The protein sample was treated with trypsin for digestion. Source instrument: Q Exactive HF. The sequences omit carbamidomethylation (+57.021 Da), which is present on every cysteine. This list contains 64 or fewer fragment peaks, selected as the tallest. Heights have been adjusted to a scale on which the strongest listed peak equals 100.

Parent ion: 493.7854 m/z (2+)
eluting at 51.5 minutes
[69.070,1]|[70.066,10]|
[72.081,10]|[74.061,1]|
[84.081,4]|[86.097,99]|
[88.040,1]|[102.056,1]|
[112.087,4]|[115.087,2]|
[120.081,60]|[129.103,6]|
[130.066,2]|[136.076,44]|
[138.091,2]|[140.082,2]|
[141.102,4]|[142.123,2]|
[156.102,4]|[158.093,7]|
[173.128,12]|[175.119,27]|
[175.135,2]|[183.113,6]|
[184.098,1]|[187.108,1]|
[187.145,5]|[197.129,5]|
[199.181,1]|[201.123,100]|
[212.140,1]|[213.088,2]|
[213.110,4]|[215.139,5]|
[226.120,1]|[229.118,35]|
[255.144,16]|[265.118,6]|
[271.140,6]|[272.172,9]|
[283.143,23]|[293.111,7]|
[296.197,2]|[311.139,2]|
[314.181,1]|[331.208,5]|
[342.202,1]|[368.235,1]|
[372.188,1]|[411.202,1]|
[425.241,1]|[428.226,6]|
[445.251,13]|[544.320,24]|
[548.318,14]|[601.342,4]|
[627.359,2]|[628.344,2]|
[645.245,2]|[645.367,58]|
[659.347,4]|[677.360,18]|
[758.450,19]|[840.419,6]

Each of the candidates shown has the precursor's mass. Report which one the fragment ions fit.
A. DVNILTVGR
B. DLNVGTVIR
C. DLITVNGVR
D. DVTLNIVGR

C, DLITVNGVR. How many b and y ions match? 2 for A, 3 for B, 8 for C and 2 for D.

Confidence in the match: 99%
Fragment annotation:
* 175.12 = y1
* 331.21 = y3
* 445.25 = y4
* 544.32 = y5
* 645.37 = y6
* 758.45 = y7
* 229.12 = b2
* 342.20 = b3
* 158.09 = y1-NH3
* 314.18 = y3-NH3
* 428.23 = y4-NH3
* 627.36 = y6-H2O
* 628.34 = y6-NH3
* 425.24 = b4-H2O
* 88.04 = a1
* 201.12 = a2
* 187.15 = internal-IT-CO
* 197.13 = internal-IT-H2O
* 215.14 = internal-IT
* 271.14 = internal-VNG
* 372.19 = internal-TVNG
* 72.08 = V immonium
* 74.06 = T immonium
* 86.10 = L/I immonium
* 112.09 = R-NH3 immonium